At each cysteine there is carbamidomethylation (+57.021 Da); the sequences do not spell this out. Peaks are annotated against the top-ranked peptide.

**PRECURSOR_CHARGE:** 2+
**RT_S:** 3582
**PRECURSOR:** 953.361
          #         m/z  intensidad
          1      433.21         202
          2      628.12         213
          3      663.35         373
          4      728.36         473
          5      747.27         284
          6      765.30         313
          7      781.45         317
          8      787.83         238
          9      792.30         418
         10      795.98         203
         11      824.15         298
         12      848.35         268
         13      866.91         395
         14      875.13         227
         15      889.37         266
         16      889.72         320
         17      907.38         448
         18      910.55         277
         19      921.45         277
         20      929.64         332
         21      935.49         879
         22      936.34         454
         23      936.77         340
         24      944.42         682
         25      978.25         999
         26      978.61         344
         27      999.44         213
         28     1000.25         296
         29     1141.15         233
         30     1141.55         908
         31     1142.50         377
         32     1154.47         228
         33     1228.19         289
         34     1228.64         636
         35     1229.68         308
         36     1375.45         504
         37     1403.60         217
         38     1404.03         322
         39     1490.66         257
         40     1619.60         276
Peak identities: y3+ 433.21, y5+ 663.35, y6+ 792.30, y7+ 907.38, y8+ 978.25, y9+ 1141.55, y10+ 1228.64, y11+ 1375.45, y12+ 1490.66, y13+ 1619.60, y15++ 889.72, b8+ 765.30, b10+ 999.44, b8-H2O+ 747.27, b9-H2O+ 910.55, p-H2O++ 944.42, y9+ isotope 1142.50, y10+ isotope 1229.68
Candidates: {"GAASEDFSYADEDDEER": "firm, 99%"}
Precursor neutral mass: 1904.707 Da
Residues whose order the peaks leave open: G1-A2, A3-S4, E15-R17

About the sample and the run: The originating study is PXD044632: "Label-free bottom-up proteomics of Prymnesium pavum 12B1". Organism of origin: Prymnesium parvum. Sample conditions: strain: 12B1; material: lyophilized cell pellet; extract: tryptic peptides (urea/SDS lysate). Protease: trypsin. Measured on Orbitrap Fusion (CID). Fragments were measured at unit resolution, so match them within 0.5 m/z.